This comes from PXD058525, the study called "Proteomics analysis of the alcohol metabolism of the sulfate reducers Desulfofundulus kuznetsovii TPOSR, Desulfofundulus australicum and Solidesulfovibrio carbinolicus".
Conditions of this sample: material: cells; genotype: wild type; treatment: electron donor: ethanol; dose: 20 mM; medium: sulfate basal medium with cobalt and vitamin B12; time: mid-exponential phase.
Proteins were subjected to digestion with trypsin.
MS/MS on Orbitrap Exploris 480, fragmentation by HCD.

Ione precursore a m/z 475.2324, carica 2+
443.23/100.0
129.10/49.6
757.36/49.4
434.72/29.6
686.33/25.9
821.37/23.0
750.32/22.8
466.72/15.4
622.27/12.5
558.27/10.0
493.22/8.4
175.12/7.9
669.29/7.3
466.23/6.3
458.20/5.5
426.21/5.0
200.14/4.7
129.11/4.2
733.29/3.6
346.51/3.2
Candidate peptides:
1. KAQENGM[Oxidation]R (firm)
Modifications: oxidation on M7
Formula: C36H64N14O14S
Monoisotopic mass: 948.4447 Da
Precursor error: +5.8 ppm
Matched intensity: 75%
Bond coverage: 5 of 7
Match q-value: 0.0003
Protein match: Small ribosomal subunit protein uS11 (rpsK, A0A4P6I3G5)
Measured neutral mass: 948.450 Da
Residues the ladder does not order: N5-M7
What each peak is: 443.23 precursor-CH4SO++, 757.36 y7-CH4SO+, 686.33 y6-CH4SO+, 821.37 y7+, 750.32 y6+, 466.72 precursor-NH3++, 622.27 y5+, 558.27 y5-CH4SO+, 493.22 y4+, 175.12 y1+, 466.23 precursor-H2O++, 200.14 b2+, 129.11 immonium R, 733.29 y6-NH3+